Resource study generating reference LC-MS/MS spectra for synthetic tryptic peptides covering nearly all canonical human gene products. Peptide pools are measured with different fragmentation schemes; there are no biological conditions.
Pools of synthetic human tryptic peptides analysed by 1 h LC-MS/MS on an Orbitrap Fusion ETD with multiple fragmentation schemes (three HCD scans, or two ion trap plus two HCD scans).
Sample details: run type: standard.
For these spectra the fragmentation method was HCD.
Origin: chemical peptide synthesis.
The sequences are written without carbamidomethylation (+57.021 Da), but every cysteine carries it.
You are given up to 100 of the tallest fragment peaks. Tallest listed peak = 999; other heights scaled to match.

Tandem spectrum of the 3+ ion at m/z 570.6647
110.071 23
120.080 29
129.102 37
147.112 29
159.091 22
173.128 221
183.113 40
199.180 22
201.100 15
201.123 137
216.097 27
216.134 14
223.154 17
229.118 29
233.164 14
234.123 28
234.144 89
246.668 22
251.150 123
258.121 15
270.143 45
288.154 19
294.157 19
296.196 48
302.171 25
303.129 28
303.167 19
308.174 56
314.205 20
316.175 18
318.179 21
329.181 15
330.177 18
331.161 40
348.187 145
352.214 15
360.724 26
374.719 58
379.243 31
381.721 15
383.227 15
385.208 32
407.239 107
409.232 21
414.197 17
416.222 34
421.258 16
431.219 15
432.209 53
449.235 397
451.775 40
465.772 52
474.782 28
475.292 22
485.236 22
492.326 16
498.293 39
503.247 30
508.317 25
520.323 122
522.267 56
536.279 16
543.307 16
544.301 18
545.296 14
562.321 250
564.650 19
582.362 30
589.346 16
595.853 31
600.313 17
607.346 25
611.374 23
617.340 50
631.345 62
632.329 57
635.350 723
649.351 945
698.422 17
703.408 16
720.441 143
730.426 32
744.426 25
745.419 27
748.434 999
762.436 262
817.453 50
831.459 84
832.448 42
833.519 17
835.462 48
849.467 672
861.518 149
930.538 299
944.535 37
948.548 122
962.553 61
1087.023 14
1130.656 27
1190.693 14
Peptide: LHGVIDILSLSITNSK
Certainty: 0.99
Elemental formula: C76H132N20O24
Calculated monoisotopic mass: 1708.9723 Da
Error: -0.0 ppm
Cleavages seen: 14 of 15
Precursor neutral mass: 1708.972 Da
Order not fixed by the main ion series: L1-H2
Fragment matches: {"H immonium": 110.071, "y1-H2O": 129.102, "y1": 147.112, "internal-LS-CO": 173.128, "internal-LS-H2O": 183.113, "internal-LS": 201.123, "internal-TN": 216.097, "y2-H2O": 216.134, "a2": 223.154, "internal-ID": 229.118, "y2": 234.144, "b2": 251.150, "internal-SLS-H2O": 270.143, "internal-SLS": 288.154, "internal-HGV": 294.157, "internal-ILS-H2O": 296.196, "internal-SIT": 302.171, "internal-TNS": 303.129, "b3": 308.174, "internal-ILS": 314.205, "y6-H2O++": 316.175, "b6++": 318.179, "internal-ITN": 329.181, "y3-H2O": 330.177, "y3-NH3": 331.161, "y3": 348.187, "b7++": 374.719, "a4": 379.243, "y7++": 381.721, "internal-GVID": 385.208, "b4": 407.239, "y4-H2O": 431.219, "y4-NH3": 432.209, "y4": 449.235, "b9-H2O++": 465.772, "b9++": 474.782, "a5": 492.326, "b5": 520.323, "y5-NH3": 545.296, "y5": 562.321, "b6-H2O": 617.340, "y6-H2O": 631.345, "y6-NH3": 632.329, "b6": 635.350, "y6": 649.351, "a7": 720.441, "y14++": 730.426, "y7-H2O": 744.426, "b7": 748.434, "y7": 762.436, "y8-H2O": 831.459, "y8-NH3": 832.448, "a8": 833.519, "y8": 849.467, "b8": 861.518, "b9-H2O": 930.538, "y9-H2O": 944.535, "b9": 948.548, "y9": 962.553, "b11-H2O": 1130.656}